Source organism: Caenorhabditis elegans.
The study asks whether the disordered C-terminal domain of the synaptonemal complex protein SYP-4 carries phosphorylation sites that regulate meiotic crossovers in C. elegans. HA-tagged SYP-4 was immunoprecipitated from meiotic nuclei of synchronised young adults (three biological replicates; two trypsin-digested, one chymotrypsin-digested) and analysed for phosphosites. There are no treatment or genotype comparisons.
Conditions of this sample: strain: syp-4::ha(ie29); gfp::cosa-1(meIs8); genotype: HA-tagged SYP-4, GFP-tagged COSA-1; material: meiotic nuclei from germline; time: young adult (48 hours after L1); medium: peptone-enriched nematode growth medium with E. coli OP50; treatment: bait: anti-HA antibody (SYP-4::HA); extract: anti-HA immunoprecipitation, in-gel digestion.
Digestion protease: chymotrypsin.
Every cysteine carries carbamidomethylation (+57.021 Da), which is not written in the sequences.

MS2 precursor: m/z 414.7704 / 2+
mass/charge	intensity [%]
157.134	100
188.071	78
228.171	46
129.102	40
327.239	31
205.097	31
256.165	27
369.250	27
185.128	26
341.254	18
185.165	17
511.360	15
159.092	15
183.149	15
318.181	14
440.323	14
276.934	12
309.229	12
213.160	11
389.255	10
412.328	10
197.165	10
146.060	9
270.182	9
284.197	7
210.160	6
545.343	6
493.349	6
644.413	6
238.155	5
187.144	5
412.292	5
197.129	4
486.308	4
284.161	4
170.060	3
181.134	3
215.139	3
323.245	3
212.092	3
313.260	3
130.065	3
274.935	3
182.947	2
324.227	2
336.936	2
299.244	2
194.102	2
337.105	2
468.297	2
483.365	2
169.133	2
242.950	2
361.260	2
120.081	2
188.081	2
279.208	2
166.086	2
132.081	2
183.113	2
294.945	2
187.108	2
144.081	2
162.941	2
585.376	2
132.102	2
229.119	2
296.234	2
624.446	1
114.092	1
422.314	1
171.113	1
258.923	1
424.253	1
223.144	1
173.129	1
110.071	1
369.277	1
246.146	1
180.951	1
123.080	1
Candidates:
* AIVKVIW | 0.98
Chemical formula: C42H69N9O8
Calculated mass: 827.5269 Da
Precursor mass error: -0.8 ppm
Backbone bonds with an ion: 5 of 6
Protein: WD_REPEATS_REGION domain-containing protein (CELE_Y111B2A.12, E0R7L2)
Protein's organism: Caenorhabditis elegans
Measured neutral mass: 827.526 Da
Termini: one end was not made by the enzyme
Peaks accounted for:
205.097 y1
318.181 y2
545.343 y4
644.413 y5
185.128 b2
284.197 b3
412.292 b4
511.360 b5
624.446 b6
493.349 b5-H2O
157.134 a2
483.365 a5
327.239 internal VKV
341.254 internal IVK
440.323 internal IVKV
159.092 imm. W